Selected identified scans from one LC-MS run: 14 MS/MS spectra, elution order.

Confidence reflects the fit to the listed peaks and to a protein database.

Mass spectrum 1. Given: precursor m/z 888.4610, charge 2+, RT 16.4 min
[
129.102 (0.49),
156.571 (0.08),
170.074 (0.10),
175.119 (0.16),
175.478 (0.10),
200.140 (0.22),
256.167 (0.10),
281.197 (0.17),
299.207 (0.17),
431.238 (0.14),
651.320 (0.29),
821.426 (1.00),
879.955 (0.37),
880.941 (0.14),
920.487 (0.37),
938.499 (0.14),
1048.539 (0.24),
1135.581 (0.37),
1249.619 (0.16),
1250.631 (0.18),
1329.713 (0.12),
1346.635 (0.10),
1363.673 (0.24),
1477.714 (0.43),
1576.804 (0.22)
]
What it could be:
- AKVNNNSQVGLGYQQR: very strong, 99%
Formula: C74H122N26O25
Calculated mass: 1774.9074 Da
Annotation:
m/z 175.119: y(1)
m/z 431.238: y(3)
m/z 651.320: y(5)
m/z 821.426: y(7)
m/z 920.487: y(8)
m/z 1048.539: y(9)
m/z 1135.581: y(10)
m/z 1249.619: y(11)
m/z 1363.673: y(12)
m/z 1477.714: y(13)
m/z 200.140: b(2)
m/z 299.207: b(3)
m/z 1346.635: y(12)-NH3
m/z 281.197: b(3)-H2O
m/z 879.955: precursor-NH3(2+)
m/z 1250.631: y(11) iso1

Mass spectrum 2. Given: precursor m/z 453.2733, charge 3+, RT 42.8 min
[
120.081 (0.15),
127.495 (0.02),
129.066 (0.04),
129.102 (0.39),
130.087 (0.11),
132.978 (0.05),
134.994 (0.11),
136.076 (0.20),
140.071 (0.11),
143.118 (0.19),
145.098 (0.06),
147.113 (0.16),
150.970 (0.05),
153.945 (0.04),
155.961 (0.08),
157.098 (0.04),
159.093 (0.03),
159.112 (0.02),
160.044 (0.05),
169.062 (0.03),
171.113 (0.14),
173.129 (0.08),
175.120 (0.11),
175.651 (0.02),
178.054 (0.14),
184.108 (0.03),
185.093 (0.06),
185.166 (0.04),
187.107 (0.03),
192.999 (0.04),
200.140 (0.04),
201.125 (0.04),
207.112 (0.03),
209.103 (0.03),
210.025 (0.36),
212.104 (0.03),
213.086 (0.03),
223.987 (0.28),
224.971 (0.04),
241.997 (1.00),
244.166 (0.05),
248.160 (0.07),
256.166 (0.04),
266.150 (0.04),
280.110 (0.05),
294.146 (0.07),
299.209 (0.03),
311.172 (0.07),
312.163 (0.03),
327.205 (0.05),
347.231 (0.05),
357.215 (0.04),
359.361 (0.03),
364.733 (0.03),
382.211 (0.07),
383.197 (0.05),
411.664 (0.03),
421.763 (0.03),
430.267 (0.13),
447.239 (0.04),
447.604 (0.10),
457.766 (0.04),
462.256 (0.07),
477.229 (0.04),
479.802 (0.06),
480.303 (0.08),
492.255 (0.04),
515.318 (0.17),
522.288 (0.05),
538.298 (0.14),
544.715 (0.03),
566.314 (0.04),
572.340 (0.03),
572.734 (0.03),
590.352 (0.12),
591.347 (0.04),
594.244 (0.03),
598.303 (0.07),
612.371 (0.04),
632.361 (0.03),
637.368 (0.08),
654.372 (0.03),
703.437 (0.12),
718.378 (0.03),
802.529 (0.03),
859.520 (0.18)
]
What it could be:
- QTVAVGVIKDVTK: very strong, 99%
Formula: C60H108N16O19
Calculated mass: 1356.7977 Da
Annotation:
m/z 147.113: y(1)
m/z 248.160: y(2)
m/z 347.231: y(3)
m/z 462.256: y(4)
m/z 590.352: y(5)
m/z 703.437: y(6)
m/z 859.520: y(8)
m/z 430.267: y(8)(2+)
m/z 479.802: y(9)(2+)
m/z 515.318: y(10)(2+)
m/z 129.102: y(1)-H2O
m/z 130.087: y(1)-NH3
m/z 572.340: y(5)-H2O
m/z 212.104: b(2)-H2O
m/z 213.086: b(2)-NH3
m/z 311.172: b(3)-H2O
m/z 382.211: b(4)-H2O
m/z 383.197: b(4)-NH3
m/z 538.298: b(6)-H2O
m/z 637.368: b(7)-H2O
m/z 447.604: precursor-NH3(3+)
m/z 256.166: VGV internal
m/z 327.205: VAVG internal
m/z 357.215: IKD internal

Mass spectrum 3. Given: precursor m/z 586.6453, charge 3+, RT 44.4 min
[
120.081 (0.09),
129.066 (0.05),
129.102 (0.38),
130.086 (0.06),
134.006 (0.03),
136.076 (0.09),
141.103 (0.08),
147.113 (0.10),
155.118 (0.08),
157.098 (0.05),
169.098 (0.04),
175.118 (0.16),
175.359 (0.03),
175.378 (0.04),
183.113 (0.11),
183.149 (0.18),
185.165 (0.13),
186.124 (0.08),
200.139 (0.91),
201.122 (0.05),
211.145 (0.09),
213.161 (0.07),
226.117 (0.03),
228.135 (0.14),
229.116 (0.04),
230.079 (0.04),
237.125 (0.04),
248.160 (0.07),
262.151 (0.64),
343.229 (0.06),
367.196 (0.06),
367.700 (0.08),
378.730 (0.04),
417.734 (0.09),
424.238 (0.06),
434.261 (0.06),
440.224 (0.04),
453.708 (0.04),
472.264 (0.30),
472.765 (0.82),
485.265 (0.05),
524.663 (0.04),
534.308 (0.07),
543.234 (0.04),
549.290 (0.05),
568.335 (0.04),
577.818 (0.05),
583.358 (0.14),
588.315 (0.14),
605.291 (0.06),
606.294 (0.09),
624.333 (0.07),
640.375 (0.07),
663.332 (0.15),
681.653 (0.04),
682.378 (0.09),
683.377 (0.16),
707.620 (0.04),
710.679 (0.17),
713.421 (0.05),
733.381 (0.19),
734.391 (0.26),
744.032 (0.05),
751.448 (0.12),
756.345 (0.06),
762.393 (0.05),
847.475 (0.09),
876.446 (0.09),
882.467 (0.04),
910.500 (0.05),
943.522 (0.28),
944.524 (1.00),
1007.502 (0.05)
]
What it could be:
- AGKLNVPAMNVNDSVTK: strong, 90%
Formula: C74H128N22O25S
Calculated mass: 1756.9142 Da
Annotation:
m/z 147.113: y(1)
m/z 248.160: y(2)
m/z 434.261: y(4)
m/z 549.290: y(5)
m/z 663.332: y(6)
m/z 762.393: y(7)
m/z 876.446: y(8)
m/z 129.066: b(2)
m/z 583.358: b(6)
m/z 751.448: b(8)
m/z 129.102: y(1)-H2O
m/z 130.086: y(1)-NH3
m/z 120.081: b(3)-H2O(2+)

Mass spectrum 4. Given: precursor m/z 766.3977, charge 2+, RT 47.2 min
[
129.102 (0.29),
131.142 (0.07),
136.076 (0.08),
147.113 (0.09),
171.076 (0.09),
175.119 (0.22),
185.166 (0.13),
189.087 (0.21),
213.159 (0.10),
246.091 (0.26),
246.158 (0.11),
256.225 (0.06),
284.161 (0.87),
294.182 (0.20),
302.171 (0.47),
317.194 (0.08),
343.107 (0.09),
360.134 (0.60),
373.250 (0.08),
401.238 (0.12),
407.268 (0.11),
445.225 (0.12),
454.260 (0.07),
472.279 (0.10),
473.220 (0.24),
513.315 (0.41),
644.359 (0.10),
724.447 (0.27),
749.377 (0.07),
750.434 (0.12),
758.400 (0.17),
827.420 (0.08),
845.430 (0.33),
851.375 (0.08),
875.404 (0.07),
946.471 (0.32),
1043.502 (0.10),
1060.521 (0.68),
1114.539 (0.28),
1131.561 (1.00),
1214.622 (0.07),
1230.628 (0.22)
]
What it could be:
- TSLVANTSNMPVAAR: very strong, 99%
Formula: C63H110N20O22S
Calculated mass: 1530.7824 Da
Annotation:
m/z 175.119: y(1)
m/z 246.158: y(2)
m/z 317.194: y(3)
m/z 513.315: y(5)
m/z 644.359: y(6)
m/z 758.400: y(7)
m/z 845.430: y(8)
m/z 946.471: y(9)
m/z 1060.521: y(10)
m/z 1131.561: y(11)
m/z 1230.628: y(12)
m/z 189.087: b(2)
m/z 302.171: b(3)
m/z 401.238: b(4)
m/z 472.279: b(5)
m/z 827.420: y(8)-H2O
m/z 1043.502: y(10)-NH3
m/z 1114.539: y(11)-NH3
m/z 171.076: b(2)-H2O
m/z 284.161: b(3)-H2O
m/z 185.166: LV-CO internal
m/z 213.159: LV internal
m/z 246.091: NM internal

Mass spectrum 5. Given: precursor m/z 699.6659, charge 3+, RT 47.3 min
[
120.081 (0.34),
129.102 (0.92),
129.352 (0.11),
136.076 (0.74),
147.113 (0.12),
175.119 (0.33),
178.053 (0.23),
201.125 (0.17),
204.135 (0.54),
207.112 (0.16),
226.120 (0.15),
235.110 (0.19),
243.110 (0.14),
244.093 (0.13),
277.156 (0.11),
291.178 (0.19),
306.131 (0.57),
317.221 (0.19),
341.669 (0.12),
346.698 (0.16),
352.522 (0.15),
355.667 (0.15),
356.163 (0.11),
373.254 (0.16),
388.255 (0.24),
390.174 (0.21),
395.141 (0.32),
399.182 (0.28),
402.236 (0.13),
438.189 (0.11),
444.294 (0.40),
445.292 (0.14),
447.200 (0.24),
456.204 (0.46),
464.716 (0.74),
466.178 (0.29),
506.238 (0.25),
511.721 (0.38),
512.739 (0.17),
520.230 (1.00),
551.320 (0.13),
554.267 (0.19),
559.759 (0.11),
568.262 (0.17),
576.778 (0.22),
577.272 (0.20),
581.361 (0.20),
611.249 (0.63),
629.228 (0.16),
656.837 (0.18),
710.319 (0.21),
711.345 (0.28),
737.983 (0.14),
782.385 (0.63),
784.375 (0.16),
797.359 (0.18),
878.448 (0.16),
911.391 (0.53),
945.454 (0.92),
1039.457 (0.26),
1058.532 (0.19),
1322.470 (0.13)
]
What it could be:
- RDHSDVSNQLYAC(cam)YAIGK: very strong, 99%
Formula: C89H137N27O30S
Calculated mass: 2095.9745 Da
Annotation:
m/z 147.113: y(1)
m/z 204.135: y(2)
m/z 317.221: y(3)
m/z 388.255: y(4)
m/z 551.320: y(5)
m/z 711.345: y(6)
m/z 782.385: y(7)
m/z 945.454: y(8)
m/z 1058.532: y(9)
m/z 611.249: b(5)
m/z 306.131: b(5)(2+)
m/z 710.319: b(6)
m/z 355.667: b(6)(2+)
m/z 797.359: b(7)
m/z 399.182: b(7)(2+)
m/z 911.391: b(8)
m/z 456.204: b(8)(2+)
m/z 1039.457: b(9)
m/z 520.230: b(9)(2+)
m/z 576.778: b(10)(2+)
m/z 129.102: y(1)-H2O
m/z 464.716: y(8)-NH3(2+)
m/z 390.174: b(7)-H2O(2+)
m/z 447.200: b(8)-H2O(2+)
m/z 511.721: b(9)-NH3(2+)
m/z 568.262: b(10)-NH3(2+)
m/z 207.112: YA-CO internal
m/z 235.110: YA internal
m/z 243.110: NQ internal
m/z 277.156: LY internal
m/z 395.141: YAC(cam) internal
m/z 466.178: AC(cam)YA internal
m/z 136.076: imm Y

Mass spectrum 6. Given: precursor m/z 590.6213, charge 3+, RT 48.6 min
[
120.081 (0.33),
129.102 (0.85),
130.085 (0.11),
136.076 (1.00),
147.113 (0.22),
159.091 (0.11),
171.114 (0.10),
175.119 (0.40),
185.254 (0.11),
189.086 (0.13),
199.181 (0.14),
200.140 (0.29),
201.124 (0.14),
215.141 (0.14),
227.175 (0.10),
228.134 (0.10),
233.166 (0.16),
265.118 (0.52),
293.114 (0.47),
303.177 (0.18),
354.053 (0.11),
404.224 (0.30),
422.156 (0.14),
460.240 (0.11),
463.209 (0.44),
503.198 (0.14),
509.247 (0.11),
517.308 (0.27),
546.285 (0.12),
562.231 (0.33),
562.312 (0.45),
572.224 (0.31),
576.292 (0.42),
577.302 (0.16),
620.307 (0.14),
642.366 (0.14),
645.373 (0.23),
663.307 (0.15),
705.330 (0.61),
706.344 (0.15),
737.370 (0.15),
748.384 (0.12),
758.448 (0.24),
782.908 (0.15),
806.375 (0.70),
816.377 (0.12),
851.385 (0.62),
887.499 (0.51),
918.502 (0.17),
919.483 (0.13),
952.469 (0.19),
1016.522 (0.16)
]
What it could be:
- STKGFSGADLTEIC(cam)QR: very strong, 99%
Formula: C73H120N22O27S
Calculated mass: 1768.8414 Da
Annotation:
m/z 175.119: y(1)
m/z 303.177: y(2)
m/z 463.209: y(3)
m/z 576.292: y(4)
m/z 705.330: y(5)
m/z 806.375: y(6)
m/z 919.483: y(7)
m/z 460.240: y(7)(2+)
m/z 189.086: b(2)
m/z 851.385: b(9)
m/z 509.247: y(8)-NH3(2+)
m/z 120.081: imm F
Further peaks fit a co-eluting peptide: YEELQITAGR/2 at m/z 590.30, with b(2) 293.114, y(4) 404.224, b(3) 422.156, y(5) 517.308, y(7) 758.448, y(8) 887.499

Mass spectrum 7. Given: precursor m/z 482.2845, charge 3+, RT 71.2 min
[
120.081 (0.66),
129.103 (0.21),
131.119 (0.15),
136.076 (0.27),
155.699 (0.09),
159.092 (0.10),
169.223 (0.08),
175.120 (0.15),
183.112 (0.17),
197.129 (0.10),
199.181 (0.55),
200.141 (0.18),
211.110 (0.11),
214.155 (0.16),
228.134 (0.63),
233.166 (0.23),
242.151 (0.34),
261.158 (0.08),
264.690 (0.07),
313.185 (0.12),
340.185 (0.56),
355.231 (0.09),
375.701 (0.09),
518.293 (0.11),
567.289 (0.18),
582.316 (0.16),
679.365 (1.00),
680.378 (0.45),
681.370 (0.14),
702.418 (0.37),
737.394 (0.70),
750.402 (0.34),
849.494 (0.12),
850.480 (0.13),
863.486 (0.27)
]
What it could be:
- LNLLQLAPGGHVGR: strong, 90%
Formula: C64H109N21O17
Calculated mass: 1443.8310 Da
Annotation:
m/z 175.120: y(1)
m/z 582.316: y(6)
m/z 679.365: y(7)
m/z 340.185: y(7)(2+)
m/z 750.402: y(8)
m/z 375.701: y(8)(2+)
m/z 863.486: y(9)
m/z 228.134: b(2)
m/z 211.110: b(2)-NH3
m/z 200.141: a(2)
m/z 313.185: QLA internal

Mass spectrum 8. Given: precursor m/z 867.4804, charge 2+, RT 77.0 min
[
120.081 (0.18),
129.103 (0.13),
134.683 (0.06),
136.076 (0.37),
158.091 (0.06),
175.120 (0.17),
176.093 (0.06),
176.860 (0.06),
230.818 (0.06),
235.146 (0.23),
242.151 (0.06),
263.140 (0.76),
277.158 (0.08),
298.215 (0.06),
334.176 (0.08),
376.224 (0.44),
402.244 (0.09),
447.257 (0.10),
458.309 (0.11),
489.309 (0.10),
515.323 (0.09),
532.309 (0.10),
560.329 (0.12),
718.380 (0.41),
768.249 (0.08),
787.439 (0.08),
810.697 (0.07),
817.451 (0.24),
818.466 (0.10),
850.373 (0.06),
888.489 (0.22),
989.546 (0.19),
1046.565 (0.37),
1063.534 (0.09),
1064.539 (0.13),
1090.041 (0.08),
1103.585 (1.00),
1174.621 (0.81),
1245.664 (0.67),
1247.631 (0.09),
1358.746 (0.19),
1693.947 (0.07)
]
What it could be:
- VYLLAAGGTAVGTGLNTR: very strong, 99%
Formula: C76H128N22O24
Calculated mass: 1732.9472 Da
Annotation:
m/z 175.120: y(1)
m/z 718.380: y(7)
m/z 817.451: y(8)
m/z 888.489: y(9)
m/z 989.546: y(10)
m/z 1046.565: y(11)
m/z 1103.585: y(12)
m/z 1174.621: y(13)
m/z 1245.664: y(14)
m/z 1358.746: y(15)
m/z 263.140: b(2)
m/z 376.224: b(3)
m/z 489.309: b(4)
m/z 158.091: y(1)-NH3
m/z 235.146: a(2)
m/z 298.215: LLA internal
m/z 136.076: imm Y

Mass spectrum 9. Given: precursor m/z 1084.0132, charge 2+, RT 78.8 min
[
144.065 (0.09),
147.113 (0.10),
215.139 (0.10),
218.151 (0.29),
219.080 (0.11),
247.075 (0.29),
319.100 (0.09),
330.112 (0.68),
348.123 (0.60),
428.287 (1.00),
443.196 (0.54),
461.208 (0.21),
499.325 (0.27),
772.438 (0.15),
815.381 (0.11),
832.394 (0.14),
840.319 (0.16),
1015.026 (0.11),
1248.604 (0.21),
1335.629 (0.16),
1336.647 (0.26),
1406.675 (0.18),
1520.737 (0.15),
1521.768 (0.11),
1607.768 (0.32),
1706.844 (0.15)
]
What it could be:
- DMTIVSNASC(cam)TTNC(cam)LAPIAK: very strong, 99%
Formula: C88H151N25O32S3
Calculated mass: 2166.0119 Da
Annotation:
m/z 147.113: y(1)
m/z 218.151: y(2)
m/z 428.287: y(4)
m/z 499.325: y(5)
m/z 772.438: y(7)
m/z 1248.604: y(11)
m/z 1335.629: y(12)
m/z 1406.675: y(13)
m/z 1520.737: y(14)
m/z 1607.768: y(15)
m/z 1706.844: y(16)
m/z 247.075: b(2)
m/z 348.123: b(3)
m/z 461.208: b(4)
m/z 832.394: b(8)
m/z 330.112: b(3)-H2O
m/z 443.196: b(4)-H2O
m/z 219.080: a(2)
m/z 215.139: TI internal

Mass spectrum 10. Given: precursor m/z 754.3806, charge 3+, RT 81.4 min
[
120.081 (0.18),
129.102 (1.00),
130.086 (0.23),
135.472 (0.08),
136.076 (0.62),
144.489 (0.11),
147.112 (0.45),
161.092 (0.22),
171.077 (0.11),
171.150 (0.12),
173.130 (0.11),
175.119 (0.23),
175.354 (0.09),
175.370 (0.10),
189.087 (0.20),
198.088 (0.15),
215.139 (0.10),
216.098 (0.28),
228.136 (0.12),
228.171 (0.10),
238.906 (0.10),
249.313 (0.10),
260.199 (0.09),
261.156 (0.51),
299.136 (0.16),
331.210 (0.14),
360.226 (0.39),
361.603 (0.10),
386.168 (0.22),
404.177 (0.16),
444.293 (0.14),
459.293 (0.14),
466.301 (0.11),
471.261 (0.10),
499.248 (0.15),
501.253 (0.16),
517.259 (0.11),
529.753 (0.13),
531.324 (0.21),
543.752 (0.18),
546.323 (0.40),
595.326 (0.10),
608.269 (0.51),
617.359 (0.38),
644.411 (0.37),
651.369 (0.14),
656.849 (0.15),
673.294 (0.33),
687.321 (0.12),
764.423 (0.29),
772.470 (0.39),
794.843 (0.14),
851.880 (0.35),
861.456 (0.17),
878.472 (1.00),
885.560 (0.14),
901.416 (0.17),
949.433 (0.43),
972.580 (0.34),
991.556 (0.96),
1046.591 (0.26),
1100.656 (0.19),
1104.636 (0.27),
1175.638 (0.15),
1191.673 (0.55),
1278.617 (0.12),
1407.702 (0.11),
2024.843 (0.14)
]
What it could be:
- TREGNDLYHEMIEGGVISLK: strong, 90%
Formula: C97H157N27O33S
Calculated mass: 2260.1158 Da
Annotation:
m/z 147.112: y(1)
m/z 260.199: y(2)
m/z 1046.591: y(10)
m/z 1175.638: y(11)
m/z 656.849: y(12)(2+)
m/z 673.294: b(6)
m/z 949.433: b(8)
m/z 543.752: b(9)(2+)
m/z 608.269: b(10)(2+)
m/z 794.843: b(13)(2+)
m/z 851.880: b(15)(2+)
m/z 901.416: b(16)(2+)
m/z 129.102: y(1)-H2O
m/z 130.086: y(1)-NH3
m/z 136.076: imm Y
Further peaks fit a co-eluting peptide: VVKPLDYEAM(ox)QSLQLSIGVR/3 at m/z 754.74, with y(1) 175.119, y(3) 331.210, y(4) 444.293, y(5) 531.324, y(6) 644.411, y(7) 772.470, y(9) 972.580

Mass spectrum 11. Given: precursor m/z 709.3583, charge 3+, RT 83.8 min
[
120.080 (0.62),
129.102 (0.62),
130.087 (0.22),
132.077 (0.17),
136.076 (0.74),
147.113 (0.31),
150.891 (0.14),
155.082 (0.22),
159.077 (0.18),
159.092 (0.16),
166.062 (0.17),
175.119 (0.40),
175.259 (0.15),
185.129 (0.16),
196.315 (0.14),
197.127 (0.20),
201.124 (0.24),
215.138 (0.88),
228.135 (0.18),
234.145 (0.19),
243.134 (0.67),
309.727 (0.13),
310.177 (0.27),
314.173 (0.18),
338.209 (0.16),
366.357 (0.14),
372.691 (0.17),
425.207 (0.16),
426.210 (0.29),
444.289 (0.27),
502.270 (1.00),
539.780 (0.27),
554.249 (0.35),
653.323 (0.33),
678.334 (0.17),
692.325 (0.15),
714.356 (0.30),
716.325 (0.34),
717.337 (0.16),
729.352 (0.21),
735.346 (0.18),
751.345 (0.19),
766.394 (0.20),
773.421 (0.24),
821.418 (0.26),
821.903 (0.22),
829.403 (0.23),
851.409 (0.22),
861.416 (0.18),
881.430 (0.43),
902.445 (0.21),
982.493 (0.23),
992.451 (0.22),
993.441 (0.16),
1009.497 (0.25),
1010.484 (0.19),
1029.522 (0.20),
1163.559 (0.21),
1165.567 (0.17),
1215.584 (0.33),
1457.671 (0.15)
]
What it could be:
- ELIEAINQGESIIHDTESK: very strong, 99%
Formula: C90H148N24O35
Calculated mass: 2125.0539 Da
Annotation:
m/z 147.113: y(1)
m/z 234.145: y(2)
m/z 716.325: y(6)
m/z 829.403: y(7)
m/z 1029.522: y(9)
m/z 1215.584: y(11)
m/z 1457.671: y(13)
m/z 729.352: y(13)(2+)
m/z 821.418: y(15)(2+)
m/z 243.134: b(2)
m/z 129.102: y(1)-H2O
m/z 130.087: y(1)-NH3
m/z 338.209: b(3)-H2O
m/z 766.394: b(7)-NH3
m/z 215.138: a(2)
m/z 314.173: IEA internal

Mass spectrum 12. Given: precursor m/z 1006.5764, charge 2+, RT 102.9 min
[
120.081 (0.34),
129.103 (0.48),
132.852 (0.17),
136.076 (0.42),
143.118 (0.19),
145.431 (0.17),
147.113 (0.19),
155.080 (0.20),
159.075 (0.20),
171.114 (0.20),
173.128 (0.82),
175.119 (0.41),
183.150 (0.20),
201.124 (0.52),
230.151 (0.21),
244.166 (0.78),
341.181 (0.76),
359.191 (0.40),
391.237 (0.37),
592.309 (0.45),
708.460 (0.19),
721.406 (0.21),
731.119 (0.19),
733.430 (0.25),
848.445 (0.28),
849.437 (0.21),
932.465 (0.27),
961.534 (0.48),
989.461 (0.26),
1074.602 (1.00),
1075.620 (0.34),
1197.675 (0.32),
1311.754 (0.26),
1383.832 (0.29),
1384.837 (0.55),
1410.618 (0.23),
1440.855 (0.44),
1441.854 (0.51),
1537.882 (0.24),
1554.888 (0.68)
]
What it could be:
- TVTGVNGPLVILDDVKFPK: very strong, 99%
Formula: C93H154N22O27
Calculated mass: 2011.1354 Da
Annotation:
m/z 147.113: y(1)
m/z 244.166: y(2)
m/z 391.237: y(3)
m/z 733.430: y(6)
m/z 848.445: y(7)
m/z 961.534: y(8)
m/z 1074.602: y(9)
m/z 1383.832: y(12)
m/z 1440.855: y(13)
m/z 1554.888: y(14)
m/z 201.124: b(2)
m/z 359.191: b(4)
m/z 129.103: y(1)-H2O
m/z 1537.882: y(14)-NH3
m/z 341.181: b(4)-H2O
m/z 173.128: a(2)
m/z 155.080: GP internal
m/z 159.075: TG internal
m/z 120.081: imm F
m/z 1441.854: y(13) iso1

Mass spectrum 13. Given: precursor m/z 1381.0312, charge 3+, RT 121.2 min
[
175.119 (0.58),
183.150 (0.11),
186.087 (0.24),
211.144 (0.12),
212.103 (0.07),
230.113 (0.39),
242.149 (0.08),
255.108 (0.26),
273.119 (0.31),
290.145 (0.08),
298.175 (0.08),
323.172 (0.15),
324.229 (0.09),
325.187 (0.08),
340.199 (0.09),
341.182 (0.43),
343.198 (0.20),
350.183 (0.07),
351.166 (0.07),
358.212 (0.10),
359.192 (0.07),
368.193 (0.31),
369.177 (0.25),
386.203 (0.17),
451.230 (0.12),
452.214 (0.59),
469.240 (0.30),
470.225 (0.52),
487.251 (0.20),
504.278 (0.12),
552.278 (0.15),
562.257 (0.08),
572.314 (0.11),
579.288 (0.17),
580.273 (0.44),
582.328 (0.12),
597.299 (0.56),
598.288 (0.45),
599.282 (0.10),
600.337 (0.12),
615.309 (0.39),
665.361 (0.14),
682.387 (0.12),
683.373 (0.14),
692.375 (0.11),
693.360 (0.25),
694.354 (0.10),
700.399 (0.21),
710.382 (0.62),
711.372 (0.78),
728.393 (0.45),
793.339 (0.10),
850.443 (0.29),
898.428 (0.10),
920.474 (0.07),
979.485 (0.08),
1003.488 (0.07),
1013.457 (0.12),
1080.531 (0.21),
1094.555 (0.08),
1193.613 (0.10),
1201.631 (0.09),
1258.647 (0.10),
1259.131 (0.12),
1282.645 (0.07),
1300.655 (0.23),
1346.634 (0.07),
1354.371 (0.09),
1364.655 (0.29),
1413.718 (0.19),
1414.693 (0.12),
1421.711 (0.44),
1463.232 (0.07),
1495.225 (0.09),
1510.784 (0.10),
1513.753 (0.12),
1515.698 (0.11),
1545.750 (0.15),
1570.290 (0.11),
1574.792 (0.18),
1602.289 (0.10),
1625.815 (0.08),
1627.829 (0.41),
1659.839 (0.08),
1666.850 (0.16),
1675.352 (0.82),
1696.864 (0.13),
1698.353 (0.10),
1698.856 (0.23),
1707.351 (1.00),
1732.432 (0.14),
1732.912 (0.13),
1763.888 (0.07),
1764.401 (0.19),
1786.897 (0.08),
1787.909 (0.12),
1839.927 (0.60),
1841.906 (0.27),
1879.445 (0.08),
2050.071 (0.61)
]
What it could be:
- QGSITQIPILTM(ox)PNDDITHPIPDLTGYITEGQIYVDR: very strong, 99%
Formula: C183H290N46O61S
Calculated mass: 4140.0725 Da
Annotation:
m/z 175.119: y(1)
m/z 290.145: y(2)
m/z 552.278: y(4)
m/z 665.361: y(5)
m/z 850.443: y(7)
m/z 979.485: y(8)
m/z 1080.531: y(9)
m/z 1193.613: y(10)
m/z 1413.718: y(12)
m/z 1627.829: y(14)
m/z 1839.927: y(16)
m/z 920.474: y(16)(2+)
m/z 2050.071: y(18)
m/z 1258.647: y(22)(2+)
m/z 1421.711: y(25)(2+)
m/z 1495.225: y(26)(2+)
m/z 1545.750: y(27)(2+)
m/z 1602.289: y(28)(2+)
m/z 1707.351: y(30)(2+)
m/z 1763.888: y(31)(2+)
m/z 186.087: b(2)
m/z 273.119: b(3)
m/z 386.203: b(4)
m/z 487.251: b(5)
m/z 615.309: b(6)
m/z 728.393: b(7)
m/z 1510.784: b(14)
m/z 1625.815: b(15)
m/z 1364.655: y(24)-NH3(2+)
m/z 1570.290: y(28)-CH4SO(2+)
m/z 1675.352: y(30)-CH4SO(2+)
m/z 1698.353: y(30)-H2O(2+)
m/z 1698.856: y(30)-NH3(2+)
m/z 255.108: b(3)-H2O
m/z 368.193: b(4)-H2O
m/z 369.177: b(4)-NH3
m/z 469.240: b(5)-H2O
m/z 470.225: b(5)-NH3
m/z 597.299: b(6)-H2O
m/z 598.288: b(6)-NH3
m/z 710.382: b(7)-H2O
m/z 711.372: b(7)-NH3
m/z 1786.897: b(33)-NH3(2+)
m/z 700.399: a(7)
m/z 183.150: IP-CO internal
m/z 211.144: IP internal
m/z 212.103: PN internal
m/z 230.113: TQ internal
m/z 242.149: QI internal
m/z 324.229: IPI internal
m/z 325.187: ITQ-H2O internal
m/z 343.198: ITQ internal
m/z 359.192: GSIT internal
m/z 572.314: PILTM(ox) internal
m/z 1764.401: y(31)(2+) iso1

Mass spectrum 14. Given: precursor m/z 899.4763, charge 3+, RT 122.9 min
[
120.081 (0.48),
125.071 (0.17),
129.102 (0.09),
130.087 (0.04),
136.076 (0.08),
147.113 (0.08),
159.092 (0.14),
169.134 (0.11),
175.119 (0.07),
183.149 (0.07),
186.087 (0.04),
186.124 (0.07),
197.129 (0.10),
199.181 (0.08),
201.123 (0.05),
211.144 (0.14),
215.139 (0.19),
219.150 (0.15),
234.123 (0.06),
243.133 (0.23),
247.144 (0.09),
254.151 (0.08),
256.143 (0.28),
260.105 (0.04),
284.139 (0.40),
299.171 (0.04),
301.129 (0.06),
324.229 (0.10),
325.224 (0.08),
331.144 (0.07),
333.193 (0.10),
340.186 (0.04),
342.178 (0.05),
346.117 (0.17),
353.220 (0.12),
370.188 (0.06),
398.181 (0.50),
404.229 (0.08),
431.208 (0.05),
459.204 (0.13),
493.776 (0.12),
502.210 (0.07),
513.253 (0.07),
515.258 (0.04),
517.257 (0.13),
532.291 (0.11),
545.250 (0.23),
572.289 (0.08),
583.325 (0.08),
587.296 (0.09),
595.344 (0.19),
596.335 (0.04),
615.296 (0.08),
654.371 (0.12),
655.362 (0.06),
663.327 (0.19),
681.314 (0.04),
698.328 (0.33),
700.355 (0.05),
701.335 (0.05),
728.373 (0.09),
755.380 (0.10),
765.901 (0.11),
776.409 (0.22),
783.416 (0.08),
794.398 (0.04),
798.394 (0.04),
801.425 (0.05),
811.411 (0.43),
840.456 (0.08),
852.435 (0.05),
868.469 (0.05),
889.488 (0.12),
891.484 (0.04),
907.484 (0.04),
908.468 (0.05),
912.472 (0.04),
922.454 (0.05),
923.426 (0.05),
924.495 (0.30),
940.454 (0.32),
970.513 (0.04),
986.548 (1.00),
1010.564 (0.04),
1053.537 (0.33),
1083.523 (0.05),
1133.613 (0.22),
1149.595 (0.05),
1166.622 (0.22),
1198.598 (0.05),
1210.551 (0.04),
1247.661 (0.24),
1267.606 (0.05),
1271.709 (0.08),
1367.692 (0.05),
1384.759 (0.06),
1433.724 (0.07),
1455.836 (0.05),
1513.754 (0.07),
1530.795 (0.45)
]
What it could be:
- LEPVGVC(cam)GQIIPWNFPLLMQAWK: very strong, 99%
Formula: C128H194N30O30S2
Calculated mass: 2695.4019 Da
Annotation:
m/z 147.113: y(1)
m/z 333.193: y(2)
m/z 404.229: y(3)
m/z 532.291: y(4)
m/z 663.327: y(5)
m/z 776.409: y(6)
m/z 889.488: y(7)
m/z 986.548: y(8)
m/z 493.776: y(8)(2+)
m/z 1133.613: y(9)
m/z 1247.661: y(10)
m/z 1433.724: y(11)
m/z 1530.795: y(12)
m/z 765.901: y(12)(2+)
m/z 243.133: b(2)
m/z 340.186: b(3)
m/z 595.344: b(6)
m/z 755.380: b(7)
m/z 940.454: b(9)
m/z 1053.537: b(10)
m/z 1166.622: b(11)
m/z 129.102: y(1)-H2O
m/z 130.087: y(1)-NH3
m/z 515.258: y(4)-NH3
m/z 1513.754: y(12)-NH3
m/z 922.454: b(9)-H2O
m/z 923.426: b(9)-NH3
m/z 1149.595: b(11)-NH3
m/z 215.139: a(2)
m/z 169.134: PV-CO internal
m/z 183.149: IP-CO internal
m/z 186.087: GQ internal
m/z 197.129: PV internal
m/z 211.144: IP internal
m/z 254.151: PVG internal
m/z 256.143: PW-CO internal
m/z 260.105: VC(cam) internal
m/z 284.139: PW internal
m/z 299.171: GQI internal
m/z 301.129: WN internal
m/z 324.229: IIP internal
m/z 331.144: MQA internal
m/z 346.117: C(cam)GQ internal
m/z 353.220: PVGV internal
m/z 398.181: PWN internal
m/z 459.204: C(cam)GQI internal
m/z 545.250: PWNF internal
m/z 583.325: PLLMQ internal
m/z 120.081: imm F
m/z 159.092: imm W

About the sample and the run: The protein sample was treated with trypsin for digestion. MS instrument: Q Exactive HF.